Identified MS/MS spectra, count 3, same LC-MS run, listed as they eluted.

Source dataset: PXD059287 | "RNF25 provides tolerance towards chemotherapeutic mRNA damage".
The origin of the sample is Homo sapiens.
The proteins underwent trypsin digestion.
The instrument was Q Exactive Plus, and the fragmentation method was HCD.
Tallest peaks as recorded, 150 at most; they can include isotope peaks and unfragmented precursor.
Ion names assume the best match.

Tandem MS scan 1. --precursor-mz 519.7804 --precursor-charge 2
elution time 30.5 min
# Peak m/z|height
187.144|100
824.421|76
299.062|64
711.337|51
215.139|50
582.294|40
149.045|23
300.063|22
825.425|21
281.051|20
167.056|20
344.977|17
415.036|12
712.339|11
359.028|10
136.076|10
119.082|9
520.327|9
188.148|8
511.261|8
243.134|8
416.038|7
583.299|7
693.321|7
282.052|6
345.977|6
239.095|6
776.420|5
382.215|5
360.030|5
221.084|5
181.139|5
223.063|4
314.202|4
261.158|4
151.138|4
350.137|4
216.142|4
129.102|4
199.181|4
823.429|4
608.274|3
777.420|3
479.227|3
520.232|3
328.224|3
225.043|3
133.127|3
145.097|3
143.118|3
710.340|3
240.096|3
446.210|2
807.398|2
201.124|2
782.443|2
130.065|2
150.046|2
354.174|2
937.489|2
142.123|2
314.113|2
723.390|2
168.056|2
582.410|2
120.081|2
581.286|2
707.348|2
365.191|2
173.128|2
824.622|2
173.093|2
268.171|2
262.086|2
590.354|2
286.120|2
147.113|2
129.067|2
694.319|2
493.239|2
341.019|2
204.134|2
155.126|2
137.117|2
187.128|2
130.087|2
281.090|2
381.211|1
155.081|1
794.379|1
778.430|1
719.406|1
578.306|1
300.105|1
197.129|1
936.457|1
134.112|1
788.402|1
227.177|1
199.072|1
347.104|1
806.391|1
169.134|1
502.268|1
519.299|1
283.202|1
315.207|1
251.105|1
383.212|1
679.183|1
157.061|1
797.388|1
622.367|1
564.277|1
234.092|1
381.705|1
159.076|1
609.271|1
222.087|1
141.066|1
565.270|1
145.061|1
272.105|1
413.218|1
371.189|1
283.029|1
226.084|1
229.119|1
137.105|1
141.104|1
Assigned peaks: 181.139 is y1, 187.144 is a2, 188.148 is a2 13C, 197.129 is b2-H2O, 199.181 is int LL-CO, 215.139 is b2, 216.142 is b2 13C, 227.177 is int LL, 243.134 is int LE, 268.171 is y2, 328.224 is b3, 365.191 is y3-NH3, 382.215 is y3, 493.239 is y4-H2O, 511.261 is y4, 564.277 is y5-H2O, 565.270 is y5-NH3, 582.294 is y5, 583.299 is y5 13C, 693.321 is y6-H2O, 694.319 is y6-H2O 13C, 711.337 is y6, 712.339 is y6 13C, 807.398 is y7-NH3, 824.421 is y7, 825.425 is y7 13C
Likeliest peptide: TLLEAENSR[Label:13C(6)] - near certain
Elemental formula: C36[13C]6H73N13O17
Precursor error: +1.3 ppm

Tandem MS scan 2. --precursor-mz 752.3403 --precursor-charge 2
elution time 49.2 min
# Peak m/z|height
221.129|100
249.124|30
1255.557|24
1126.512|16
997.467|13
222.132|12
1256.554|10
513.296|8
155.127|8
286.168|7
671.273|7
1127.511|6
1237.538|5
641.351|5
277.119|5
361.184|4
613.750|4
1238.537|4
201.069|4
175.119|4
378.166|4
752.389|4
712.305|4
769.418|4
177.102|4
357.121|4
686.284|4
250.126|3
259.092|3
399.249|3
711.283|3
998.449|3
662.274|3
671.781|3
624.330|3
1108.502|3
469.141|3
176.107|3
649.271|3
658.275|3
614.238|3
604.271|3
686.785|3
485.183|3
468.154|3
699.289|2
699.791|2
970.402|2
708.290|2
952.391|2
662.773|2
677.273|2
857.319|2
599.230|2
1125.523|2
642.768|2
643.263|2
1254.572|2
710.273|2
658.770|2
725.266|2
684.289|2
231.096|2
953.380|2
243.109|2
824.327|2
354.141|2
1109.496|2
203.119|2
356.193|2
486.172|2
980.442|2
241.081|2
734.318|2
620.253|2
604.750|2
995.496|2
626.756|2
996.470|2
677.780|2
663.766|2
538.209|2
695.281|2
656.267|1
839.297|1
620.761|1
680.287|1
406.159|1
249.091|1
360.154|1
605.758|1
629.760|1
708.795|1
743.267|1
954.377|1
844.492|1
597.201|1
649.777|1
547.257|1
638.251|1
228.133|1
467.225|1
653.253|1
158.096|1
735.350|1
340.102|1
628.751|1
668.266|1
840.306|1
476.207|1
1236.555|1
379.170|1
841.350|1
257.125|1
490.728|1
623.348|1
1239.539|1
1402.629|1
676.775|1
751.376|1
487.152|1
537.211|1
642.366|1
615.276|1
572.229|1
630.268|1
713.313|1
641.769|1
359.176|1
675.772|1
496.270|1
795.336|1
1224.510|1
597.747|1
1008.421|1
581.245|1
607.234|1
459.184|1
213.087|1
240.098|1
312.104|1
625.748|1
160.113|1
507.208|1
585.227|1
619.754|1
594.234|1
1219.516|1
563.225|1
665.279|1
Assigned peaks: 155.127 is y1, 221.129 is a2, 222.132 is a2 13C, 228.133 is int NL, 231.096 is int EE-CO, 241.081 is int EE-H2O, 243.109 is int QN, 249.124 is b2, 250.126 is b2 13C, 257.125 is int QQ, 259.092 is int EE, 277.119 is int FE, 286.168 is y2, 356.193 is int QNL, 357.121 is int C[+125.0477]Q, 359.176 is int NLM, 360.154 is b3-H2O, 378.166 is b3, 379.170 is b3 13C, 399.249 is y3, 406.159 is int FEE, 469.141 is int EEC[+125.0477]-H2O, 485.183 is int C[+125.0477]QQ, 487.152 is int EEC[+125.0477], 490.728 is y7-NH3^2+, 496.270 is y4-NH3, 507.208 is b4, 513.296 is y4, 599.230 is int C[+125.0477]QQN, 624.330 is y5-NH3, 641.351 is y5, 769.418 is y6, 980.442 is y7-NH3, 997.467 is y7, 1108.502 is y8-H2O, 1109.496 is y8-H2O 13C, 1126.512 is y8, 1127.511 is y8 13C, 1237.538 is y9-H2O, 1238.537 is y9-H2O 13C, 1239.539 is y9-H2O 13C2, 1255.557 is y9, 1256.554 is y9 13C, 1402.629 is y10
Likeliest peptide: TFEEC[+125.0477]QQNLMK[+8.0142] - very likely

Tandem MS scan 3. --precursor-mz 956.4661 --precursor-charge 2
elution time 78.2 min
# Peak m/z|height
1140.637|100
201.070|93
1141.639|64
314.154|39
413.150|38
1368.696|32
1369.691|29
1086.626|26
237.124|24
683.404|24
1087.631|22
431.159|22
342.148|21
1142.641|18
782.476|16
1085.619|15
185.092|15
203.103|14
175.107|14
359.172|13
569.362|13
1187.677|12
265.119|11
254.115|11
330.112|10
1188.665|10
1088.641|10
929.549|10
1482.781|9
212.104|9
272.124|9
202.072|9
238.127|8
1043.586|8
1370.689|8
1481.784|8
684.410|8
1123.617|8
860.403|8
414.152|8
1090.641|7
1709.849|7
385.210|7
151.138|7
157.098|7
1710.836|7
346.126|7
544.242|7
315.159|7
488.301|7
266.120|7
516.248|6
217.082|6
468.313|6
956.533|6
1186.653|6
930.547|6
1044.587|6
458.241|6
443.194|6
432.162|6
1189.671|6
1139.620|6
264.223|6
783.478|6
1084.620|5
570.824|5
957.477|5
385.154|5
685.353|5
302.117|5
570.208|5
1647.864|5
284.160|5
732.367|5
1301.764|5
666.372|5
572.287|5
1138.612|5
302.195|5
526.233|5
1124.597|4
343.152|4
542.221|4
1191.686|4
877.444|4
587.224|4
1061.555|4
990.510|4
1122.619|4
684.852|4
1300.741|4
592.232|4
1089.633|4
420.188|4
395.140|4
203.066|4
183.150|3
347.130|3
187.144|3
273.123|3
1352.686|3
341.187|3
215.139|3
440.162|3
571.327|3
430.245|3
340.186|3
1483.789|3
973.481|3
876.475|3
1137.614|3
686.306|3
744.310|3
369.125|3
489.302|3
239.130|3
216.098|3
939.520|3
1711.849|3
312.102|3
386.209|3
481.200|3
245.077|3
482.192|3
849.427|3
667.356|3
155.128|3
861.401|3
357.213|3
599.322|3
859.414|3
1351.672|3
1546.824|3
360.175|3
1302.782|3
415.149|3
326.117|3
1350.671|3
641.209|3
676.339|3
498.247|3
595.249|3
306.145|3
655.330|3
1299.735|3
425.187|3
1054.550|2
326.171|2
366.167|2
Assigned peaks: 151.138 is y1, 175.107 is a2, 185.092 is b2-H2O, 203.103 is b2, 264.223 is y2, 306.145 is int TGF, 359.172 is int PNF, 360.175 is int PNF 13C, 413.150 is b3-H2O, 414.152 is b3-H2O 13C, 420.188 is int NTGF, 425.187 is int TC[+125.0477]L-H2O, 431.159 is b3, 432.162 is b3 13C, 440.162 is int C[+125.0477]PN, 443.194 is int TC[+125.0477]L, 458.241 is int PNFV, 468.313 is y4, 516.248 is a4, 526.233 is b4-H2O, 544.242 is b4, 569.362 is y5, 570.208 is int C[+125.0477]LC[+125.0477], 570.824 is y10^2+, 571.327 is y10^2+ 13C, 572.287 is int PNFVN, 666.372 is y6-NH3, 676.339 is y11-NH3^2+, 683.404 is y6, 684.410 is y6 13C, 684.852 is y11^2+, 685.353 is y11^2+ 13C, 782.476 is y7, 783.478 is y7 13C, 929.549 is y8, 930.547 is y8 13C, 1043.586 is y9, 1044.587 is y9 13C, 1122.619 is y10-H2O, 1123.617 is y10-NH3, 1140.637 is y10, 1141.639 is y10 13C, 1142.641 is y10 13C2, 1350.671 is y11-H2O, 1351.672 is y11-NH3, 1352.686 is y11-NH3 13C, 1368.696 is y11, 1369.691 is y11 13C, 1370.689 is y11 13C2, 1481.784 is y12, 1482.781 is y12 13C, 1483.789 is y12 13C2, 1709.849 is y13
Likeliest peptide: TTC[+125.0477]LC[+125.0477]PNFVNTGFIK[+4.0251] - very likely